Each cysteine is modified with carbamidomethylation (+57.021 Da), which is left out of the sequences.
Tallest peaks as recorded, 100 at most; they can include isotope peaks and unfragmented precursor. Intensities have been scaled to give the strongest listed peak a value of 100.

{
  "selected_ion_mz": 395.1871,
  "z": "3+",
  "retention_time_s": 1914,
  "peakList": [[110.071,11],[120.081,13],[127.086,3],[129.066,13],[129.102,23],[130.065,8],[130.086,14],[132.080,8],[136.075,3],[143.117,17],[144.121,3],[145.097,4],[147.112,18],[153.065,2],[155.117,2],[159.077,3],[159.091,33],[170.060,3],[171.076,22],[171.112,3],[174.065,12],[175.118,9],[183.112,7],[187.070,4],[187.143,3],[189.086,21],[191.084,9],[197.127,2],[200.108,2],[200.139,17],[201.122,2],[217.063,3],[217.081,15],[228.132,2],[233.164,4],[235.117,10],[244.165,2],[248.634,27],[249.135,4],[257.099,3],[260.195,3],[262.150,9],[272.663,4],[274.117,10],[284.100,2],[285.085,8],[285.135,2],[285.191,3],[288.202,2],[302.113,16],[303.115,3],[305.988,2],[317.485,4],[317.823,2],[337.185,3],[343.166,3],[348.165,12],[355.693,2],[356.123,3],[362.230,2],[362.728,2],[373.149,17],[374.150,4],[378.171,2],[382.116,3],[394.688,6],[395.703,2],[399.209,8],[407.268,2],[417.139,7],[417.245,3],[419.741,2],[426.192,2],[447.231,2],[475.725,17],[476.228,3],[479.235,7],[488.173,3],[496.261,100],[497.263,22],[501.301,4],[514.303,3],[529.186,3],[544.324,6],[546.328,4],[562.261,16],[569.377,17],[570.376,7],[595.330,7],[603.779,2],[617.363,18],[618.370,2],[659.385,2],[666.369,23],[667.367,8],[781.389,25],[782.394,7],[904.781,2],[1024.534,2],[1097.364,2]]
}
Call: TDWDAVPHSR (confidence 0.99)
Precursor mass error: -2.0 ppm; Matched intensity: 46%; Taxon: Homo sapiens
Peak identities: 110.071 imm. H | 159.091 imm. W | 175.118 y1 | 189.086 a2 | 200.108 y3^2+ | 217.081 b2 | 248.634 y4^2+ | 249.135 y4^2+ iso1 | 262.150 y2 | 373.149 int WDA | 374.150 int WDA iso1 | 399.209 y3 | 417.139 int DWD | 475.725 y8-17^2+ | 476.228 y8-17^2+ iso1 | 479.235 y4-17 | 488.173 int DWDA | 496.261 y4 | 497.263 y4 iso1 | 595.330 y5 | 666.369 y6 | 667.367 y6 iso1 | 781.389 y7 | 782.394 y7 iso1

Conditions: The sample was sourced from Homo sapiens. Ion dissociation was performed by HCD.